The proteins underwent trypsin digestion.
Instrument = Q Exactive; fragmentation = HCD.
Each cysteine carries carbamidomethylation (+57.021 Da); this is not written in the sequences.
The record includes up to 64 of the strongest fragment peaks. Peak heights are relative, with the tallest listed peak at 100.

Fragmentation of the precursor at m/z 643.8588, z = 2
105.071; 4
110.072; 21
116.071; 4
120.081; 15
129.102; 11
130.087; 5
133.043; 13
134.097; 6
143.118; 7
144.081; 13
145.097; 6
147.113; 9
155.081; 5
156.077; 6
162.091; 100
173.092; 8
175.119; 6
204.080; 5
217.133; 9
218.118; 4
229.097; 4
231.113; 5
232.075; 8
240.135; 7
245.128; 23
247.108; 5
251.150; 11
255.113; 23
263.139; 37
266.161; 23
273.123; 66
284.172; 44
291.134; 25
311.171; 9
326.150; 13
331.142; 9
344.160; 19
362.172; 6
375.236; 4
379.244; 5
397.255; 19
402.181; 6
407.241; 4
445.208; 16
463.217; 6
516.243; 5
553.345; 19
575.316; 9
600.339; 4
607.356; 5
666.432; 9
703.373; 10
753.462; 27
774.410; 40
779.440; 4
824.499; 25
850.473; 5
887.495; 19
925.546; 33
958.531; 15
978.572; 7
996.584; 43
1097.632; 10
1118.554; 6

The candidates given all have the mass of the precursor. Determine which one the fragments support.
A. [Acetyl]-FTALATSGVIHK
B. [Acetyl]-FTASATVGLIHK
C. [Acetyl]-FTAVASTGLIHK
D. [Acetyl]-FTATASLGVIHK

Option D: [Acetyl]-FTATASLGVIHK.

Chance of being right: 85%
Assigned peaks:
- Imm-H, 110.072
- Imm-F, 120.081
- y1-H2O, 129.102
- y1-NH3, 130.087
- int(TA-CO), 145.097
- y1, 147.113
- int(TA-H2O), 155.081
- a1, 162.091
- int(TA), 173.092
- int(IH), 251.150
- a2, 263.139
- y2-H2O, 266.161
- b2-H2O, 273.123
- y2, 284.172
- b2, 291.134
- b3-H2O, 344.160
- b3, 362.172
- y3-H2O, 379.244
- y3, 397.255
- int(GVIH), 407.241
- b4-H2O, 445.208
- b4, 463.217
- b5-H2O, 516.243
- y5, 553.345
- y6, 666.432
- y7, 753.462
- y8, 824.499
- y9, 925.546
- y10-H2O, 978.572
- y10, 996.584
- y11, 1097.632